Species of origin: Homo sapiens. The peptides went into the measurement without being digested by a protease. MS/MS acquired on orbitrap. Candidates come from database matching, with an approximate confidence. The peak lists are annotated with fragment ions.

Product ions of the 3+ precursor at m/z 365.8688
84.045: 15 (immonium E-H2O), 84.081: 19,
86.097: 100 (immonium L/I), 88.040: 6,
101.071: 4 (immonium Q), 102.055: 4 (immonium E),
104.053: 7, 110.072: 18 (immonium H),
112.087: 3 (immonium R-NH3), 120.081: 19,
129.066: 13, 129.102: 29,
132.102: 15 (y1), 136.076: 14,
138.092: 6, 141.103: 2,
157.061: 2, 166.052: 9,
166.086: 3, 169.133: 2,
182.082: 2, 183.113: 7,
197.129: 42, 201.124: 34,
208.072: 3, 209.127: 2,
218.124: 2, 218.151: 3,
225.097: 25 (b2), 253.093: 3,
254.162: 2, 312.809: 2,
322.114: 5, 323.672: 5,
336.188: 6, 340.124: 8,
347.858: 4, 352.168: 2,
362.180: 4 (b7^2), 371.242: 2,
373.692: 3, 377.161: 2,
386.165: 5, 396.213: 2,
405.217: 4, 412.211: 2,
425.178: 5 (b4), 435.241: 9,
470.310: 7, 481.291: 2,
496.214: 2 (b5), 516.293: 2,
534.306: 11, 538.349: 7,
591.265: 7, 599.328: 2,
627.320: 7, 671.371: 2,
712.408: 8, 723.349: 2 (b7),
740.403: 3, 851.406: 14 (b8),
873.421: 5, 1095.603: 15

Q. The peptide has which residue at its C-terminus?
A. L/I (leucine or isoleucine).

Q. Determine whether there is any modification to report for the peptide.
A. No.

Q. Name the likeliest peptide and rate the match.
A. SHAEAARQLL 99%